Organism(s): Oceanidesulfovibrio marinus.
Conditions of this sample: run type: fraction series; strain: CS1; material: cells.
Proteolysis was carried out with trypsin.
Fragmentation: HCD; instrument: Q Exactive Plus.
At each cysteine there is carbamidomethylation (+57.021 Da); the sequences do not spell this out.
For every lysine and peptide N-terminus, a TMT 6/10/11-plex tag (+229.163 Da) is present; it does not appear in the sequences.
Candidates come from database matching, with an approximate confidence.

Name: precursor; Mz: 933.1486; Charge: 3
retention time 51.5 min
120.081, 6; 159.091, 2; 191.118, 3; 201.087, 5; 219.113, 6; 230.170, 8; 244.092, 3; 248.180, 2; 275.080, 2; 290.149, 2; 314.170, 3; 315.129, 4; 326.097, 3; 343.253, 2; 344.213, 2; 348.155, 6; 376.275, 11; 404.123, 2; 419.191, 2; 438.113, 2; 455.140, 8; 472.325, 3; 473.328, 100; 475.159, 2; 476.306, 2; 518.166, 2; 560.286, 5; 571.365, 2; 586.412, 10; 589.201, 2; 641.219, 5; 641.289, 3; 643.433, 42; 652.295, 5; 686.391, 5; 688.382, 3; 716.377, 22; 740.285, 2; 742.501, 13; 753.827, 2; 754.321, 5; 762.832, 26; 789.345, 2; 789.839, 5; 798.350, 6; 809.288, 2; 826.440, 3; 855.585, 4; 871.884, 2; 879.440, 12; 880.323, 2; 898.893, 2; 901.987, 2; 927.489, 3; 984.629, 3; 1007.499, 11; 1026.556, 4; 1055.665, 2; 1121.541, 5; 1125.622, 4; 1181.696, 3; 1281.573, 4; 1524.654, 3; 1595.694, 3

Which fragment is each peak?
473.328  y2
643.433  y4
716.377  b5
742.501  y5
879.440  b6
1007.499  b7
376.275  y1
586.412  y3
230.170  intact tag
348.155  EAF internal
219.113  AF internal
120.081  F immonium
1121.541  b8
560.286  b3
201.087  EA internal
315.129  NEA internal
1281.573  b9
855.585  y6
1595.694  b12
244.092  NE internal
1524.654  b11
314.170  AEL internal
984.629  y7
191.118  AF-CO internal
688.382  a5
275.080  NC internal
518.166  NCNE internal
475.159  CNEA internal
404.123  CNE internal
1055.665  y8
344.213  b1
419.191  EAFA internal
290.149  AFA internal

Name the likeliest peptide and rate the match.
#1 NTDGVYQNCNEAFAELVGLPK (99%)

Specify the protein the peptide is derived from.
Sensory/regulatory protein RpfC (DQK91_09540, A0A6P1ZGN2), residues 216 to 236 (shared; other genes: 1).

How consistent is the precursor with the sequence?
Calc. m/z 933.1459, error +2.9 ppm.

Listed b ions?
b1, b3, b5, b6, b7, b8, b9, b11 and b12.

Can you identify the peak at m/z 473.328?
That's y2 at m/z 473.328, in other words the last 2 residues (PK), charge 1+.